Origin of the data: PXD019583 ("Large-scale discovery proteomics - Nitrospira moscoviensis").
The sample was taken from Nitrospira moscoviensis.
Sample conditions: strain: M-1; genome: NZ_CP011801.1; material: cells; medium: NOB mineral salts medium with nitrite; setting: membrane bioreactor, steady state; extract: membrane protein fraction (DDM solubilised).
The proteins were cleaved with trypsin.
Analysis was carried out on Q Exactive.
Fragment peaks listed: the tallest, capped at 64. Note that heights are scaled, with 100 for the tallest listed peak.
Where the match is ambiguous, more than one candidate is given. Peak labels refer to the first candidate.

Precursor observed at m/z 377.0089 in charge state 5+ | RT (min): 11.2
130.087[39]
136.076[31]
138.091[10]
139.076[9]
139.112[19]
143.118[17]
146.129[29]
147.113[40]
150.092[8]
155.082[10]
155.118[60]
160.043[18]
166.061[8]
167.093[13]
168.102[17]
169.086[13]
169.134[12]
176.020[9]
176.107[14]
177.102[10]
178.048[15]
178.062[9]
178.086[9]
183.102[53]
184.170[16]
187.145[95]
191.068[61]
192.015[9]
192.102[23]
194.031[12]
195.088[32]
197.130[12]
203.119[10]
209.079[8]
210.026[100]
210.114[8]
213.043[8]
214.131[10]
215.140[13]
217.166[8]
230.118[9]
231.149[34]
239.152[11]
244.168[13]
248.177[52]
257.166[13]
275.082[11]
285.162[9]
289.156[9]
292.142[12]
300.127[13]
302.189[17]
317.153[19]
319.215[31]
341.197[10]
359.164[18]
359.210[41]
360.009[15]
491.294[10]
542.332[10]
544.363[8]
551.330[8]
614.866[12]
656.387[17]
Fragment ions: y1 +K = 147.113 | y4 +QRL = 544.363 | y11++ = 614.866 | b2 +TL = 215.140 | y1-NH3 = 130.087 | b2-H2O = 197.130 | a2 = 187.145
Peptide call: TLPGHM[Oxidation]GAERVTAQRLK (confidence 0.90)
Chemical formula: C79H137N27O24S
Monoisotopic mass: 1880.0050 Da
Error: +1.6 ppm
Protein's organism: Nitrospira moscoviensis
Residues the ladder does not order: T1-L2, P3-M6, G7-A13, Q14-L16